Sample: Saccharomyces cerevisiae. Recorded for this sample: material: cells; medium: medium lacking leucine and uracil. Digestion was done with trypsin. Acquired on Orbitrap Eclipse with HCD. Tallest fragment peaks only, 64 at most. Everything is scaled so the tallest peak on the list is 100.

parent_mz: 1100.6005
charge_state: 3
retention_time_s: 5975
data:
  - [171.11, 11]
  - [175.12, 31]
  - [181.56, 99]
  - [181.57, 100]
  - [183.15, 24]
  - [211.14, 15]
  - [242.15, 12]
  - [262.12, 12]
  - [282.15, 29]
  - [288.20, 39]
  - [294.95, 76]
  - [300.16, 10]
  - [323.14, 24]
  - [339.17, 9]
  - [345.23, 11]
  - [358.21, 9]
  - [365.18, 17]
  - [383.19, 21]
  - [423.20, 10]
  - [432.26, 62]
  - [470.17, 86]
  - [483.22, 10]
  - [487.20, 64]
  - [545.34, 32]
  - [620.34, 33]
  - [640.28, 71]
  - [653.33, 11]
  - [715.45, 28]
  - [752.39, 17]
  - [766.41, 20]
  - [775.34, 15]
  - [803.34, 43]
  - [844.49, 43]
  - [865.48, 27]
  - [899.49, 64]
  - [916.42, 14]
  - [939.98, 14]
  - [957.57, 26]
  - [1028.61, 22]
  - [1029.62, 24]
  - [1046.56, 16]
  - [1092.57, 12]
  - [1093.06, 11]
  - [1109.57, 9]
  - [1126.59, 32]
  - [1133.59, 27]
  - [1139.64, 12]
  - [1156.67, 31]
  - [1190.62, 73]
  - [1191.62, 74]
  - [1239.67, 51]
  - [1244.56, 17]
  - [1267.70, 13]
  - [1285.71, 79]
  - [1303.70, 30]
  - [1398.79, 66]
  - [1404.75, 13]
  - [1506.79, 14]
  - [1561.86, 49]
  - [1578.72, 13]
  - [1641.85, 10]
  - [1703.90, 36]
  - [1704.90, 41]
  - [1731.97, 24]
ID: LPEQQK[Acetyl]VFNLPLFPTTTIGSFPQTK[Acetyl]DIR, 65%
Fragment annotation: 175.12 (y1), 288.20 (y2), 899.49 (y7), 1046.56 (y8), 1133.59 (y9), 1190.62 (y10), 1303.70 (y11), 1404.75 (y12), 1703.90 (y15), 211.14 (b2), 766.41 (b6), 865.48 (b7), 1126.59 (b9), 1239.67 (b10), 620.34 (b10++), 1506.79 (b26++), 1109.57 (b9-NH3), 183.15 (a2), 282.15 (internal-PTT-H2O), 300.16 (internal-PTT), 358.21 (internal-PLF), 483.22 (internal-PEQQ), 653.33 (internal-PEQQK[Acetyl]), 752.39 (internal-PEQQK[Acetyl]V), 1191.62 (y10 13C), 1704.90 (y15 13C)